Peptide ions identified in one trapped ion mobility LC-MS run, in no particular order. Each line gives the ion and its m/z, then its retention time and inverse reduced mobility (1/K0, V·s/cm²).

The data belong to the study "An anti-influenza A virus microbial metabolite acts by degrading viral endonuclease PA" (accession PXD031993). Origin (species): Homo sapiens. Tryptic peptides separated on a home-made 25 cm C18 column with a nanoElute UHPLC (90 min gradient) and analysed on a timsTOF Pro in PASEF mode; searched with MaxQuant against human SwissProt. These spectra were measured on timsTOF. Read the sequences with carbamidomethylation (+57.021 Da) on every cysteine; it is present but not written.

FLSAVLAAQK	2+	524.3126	42.4	0.858
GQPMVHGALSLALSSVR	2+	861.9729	57.1	1.134
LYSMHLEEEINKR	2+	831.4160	30.9	1.129
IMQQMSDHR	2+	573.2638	8.0	0.902
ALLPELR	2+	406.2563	45.7	0.781
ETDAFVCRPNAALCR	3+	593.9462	29.7	0.865
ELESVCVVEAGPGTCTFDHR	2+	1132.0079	43.9	1.274
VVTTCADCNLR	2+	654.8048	15.2	0.940
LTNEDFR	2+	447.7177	13.9	0.793
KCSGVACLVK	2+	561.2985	14.3	0.893
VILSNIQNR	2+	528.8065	24.9	0.880
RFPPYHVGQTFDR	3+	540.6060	29.3	0.855
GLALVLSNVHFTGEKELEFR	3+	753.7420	67.1	0.999
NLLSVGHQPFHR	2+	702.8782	58.8	1.013
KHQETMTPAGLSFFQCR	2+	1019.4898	46.1	1.179
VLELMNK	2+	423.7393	29.8	0.784
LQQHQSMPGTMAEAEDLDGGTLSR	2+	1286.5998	41.2	1.323
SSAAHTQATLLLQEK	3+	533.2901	27.3	0.820
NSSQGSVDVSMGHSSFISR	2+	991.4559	32.7	1.205
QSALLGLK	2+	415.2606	33.9	0.785
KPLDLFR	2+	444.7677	33.4	0.820
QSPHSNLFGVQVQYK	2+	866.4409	39.3	1.098
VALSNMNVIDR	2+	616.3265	40.8	0.932
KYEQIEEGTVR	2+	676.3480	12.5	0.964
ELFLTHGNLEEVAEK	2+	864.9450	46.1	1.116
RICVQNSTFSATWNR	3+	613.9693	36.6	0.891
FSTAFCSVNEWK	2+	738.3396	50.5	1.014
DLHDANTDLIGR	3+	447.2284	27.2	0.790
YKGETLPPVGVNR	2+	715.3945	25.5	1.006
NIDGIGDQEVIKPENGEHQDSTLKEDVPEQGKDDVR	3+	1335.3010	34.5	1.252
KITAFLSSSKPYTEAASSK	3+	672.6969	29.9	0.900
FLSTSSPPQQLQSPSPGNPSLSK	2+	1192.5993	41.9	1.258
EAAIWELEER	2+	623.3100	50.5	0.922
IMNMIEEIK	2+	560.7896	49.7	0.900
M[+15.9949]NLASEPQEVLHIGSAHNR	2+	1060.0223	36.0	1.193
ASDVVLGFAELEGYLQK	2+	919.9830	83.9	1.219
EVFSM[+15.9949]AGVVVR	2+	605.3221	37.1	0.912
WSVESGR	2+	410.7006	16.1	0.780
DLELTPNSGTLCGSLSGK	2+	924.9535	52.8	1.132
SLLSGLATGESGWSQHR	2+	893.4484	51.0	1.192
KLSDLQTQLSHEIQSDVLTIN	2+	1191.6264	73.2	1.300
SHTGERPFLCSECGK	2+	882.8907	12.1	1.085
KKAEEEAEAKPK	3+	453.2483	0.2	0.773
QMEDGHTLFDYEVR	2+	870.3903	44.6	1.076
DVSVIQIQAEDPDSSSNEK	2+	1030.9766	42.8	1.191
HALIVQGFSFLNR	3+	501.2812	62.5	0.840
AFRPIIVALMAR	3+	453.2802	67.6	0.785
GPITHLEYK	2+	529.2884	18.4	0.886
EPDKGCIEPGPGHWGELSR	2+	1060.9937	31.2	1.172
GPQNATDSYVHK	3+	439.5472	8.4	0.760
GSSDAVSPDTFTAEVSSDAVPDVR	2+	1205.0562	58.7	1.266
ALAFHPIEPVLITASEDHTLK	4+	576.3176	62.4	0.926